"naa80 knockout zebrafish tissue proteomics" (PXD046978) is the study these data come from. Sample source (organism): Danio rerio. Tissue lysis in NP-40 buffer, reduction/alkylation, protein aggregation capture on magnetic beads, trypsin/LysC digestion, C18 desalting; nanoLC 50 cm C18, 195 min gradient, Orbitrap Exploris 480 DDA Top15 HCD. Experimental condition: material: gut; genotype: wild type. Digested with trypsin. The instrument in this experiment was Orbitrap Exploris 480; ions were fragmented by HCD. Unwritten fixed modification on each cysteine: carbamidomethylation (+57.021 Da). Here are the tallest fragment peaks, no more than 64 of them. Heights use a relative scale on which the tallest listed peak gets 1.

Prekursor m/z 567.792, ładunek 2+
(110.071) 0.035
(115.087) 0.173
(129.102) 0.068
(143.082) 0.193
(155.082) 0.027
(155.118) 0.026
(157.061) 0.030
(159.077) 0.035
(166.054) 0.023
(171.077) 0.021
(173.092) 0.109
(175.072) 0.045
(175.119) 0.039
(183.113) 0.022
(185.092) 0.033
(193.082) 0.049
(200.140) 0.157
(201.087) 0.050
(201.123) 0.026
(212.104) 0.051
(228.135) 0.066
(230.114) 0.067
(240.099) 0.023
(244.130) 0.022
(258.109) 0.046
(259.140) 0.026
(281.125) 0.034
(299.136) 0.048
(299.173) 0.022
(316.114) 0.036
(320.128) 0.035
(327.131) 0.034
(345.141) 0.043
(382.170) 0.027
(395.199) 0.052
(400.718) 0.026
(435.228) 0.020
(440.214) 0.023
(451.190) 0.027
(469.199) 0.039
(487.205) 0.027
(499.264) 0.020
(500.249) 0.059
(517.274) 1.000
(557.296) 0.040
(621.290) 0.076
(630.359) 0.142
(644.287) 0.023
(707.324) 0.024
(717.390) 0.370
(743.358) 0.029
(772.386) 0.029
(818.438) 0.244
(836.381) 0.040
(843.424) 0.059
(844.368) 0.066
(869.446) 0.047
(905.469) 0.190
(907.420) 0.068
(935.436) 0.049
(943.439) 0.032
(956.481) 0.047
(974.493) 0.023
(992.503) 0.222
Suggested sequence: AASSTSIPSGTR
P(correct): 0.99
Monoisotopic mass: 1133.5677 Da
Explained intensity: 64%
Cleavages seen: 7 of 11
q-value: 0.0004
Protein: chymotrypsin (ctrl, Q66HW9)
Protein's organism: Danio rerio
Order taken from the database: P8-T11
What each peak is:
(110.071) 0.035 ?
(115.087) 0.173 a2
(129.102) 0.068 ?
(143.082) 0.193 b2
(155.082) 0.027 ?
(155.118) 0.026 ?
(157.061) 0.030 internal SS-18
(159.077) 0.035 internal AS
(166.054) 0.023 ?
(171.077) 0.021 ?
(173.092) 0.109 ?
(175.072) 0.045 internal SS
(175.119) 0.039 y1
(183.113) 0.022 internal SI-18
(185.092) 0.033 internal PS
(193.082) 0.049 ?
(200.140) 0.157 ?
(201.087) 0.050 ?
(201.123) 0.026 internal SI
(212.104) 0.051 b3-18
(228.135) 0.066 ?
(230.114) 0.067 b3
(240.099) 0.023 ?
(244.130) 0.022 ?
(258.109) 0.046 ?
(259.140) 0.026 y2-17
(281.125) 0.034 ?
(299.136) 0.048 b4-18
(299.173) 0.022 ?
(316.114) 0.036 ?
(320.128) 0.035 ?
(327.131) 0.034 ?
(345.141) 0.043 ?
(382.170) 0.027 ?
(395.199) 0.052 ?
(400.718) 0.026 y8-18^2+
(435.228) 0.020 ?
(440.214) 0.023 ?
(451.190) 0.027 ?
(469.199) 0.039 ?
(487.205) 0.027 ?
(499.264) 0.020 y5-18
(500.249) 0.059 y5-17
(517.274) 1.000 y5
(557.296) 0.040 ?
(621.290) 0.076 ?
(630.359) 0.142 y6
(644.287) 0.023 ?
(707.324) 0.024 ?
(717.390) 0.370 y7
(743.358) 0.029 ?
(772.386) 0.029 ?
(818.438) 0.244 y8
(836.381) 0.040 ?
(843.424) 0.059 ?
(844.368) 0.066 ?
(869.446) 0.047 ?
(905.469) 0.190 y9
(907.420) 0.068 ?
(935.436) 0.049 ?
(943.439) 0.032 ?
(956.481) 0.047 ?
(974.493) 0.023 y10-18
(992.503) 0.222 y10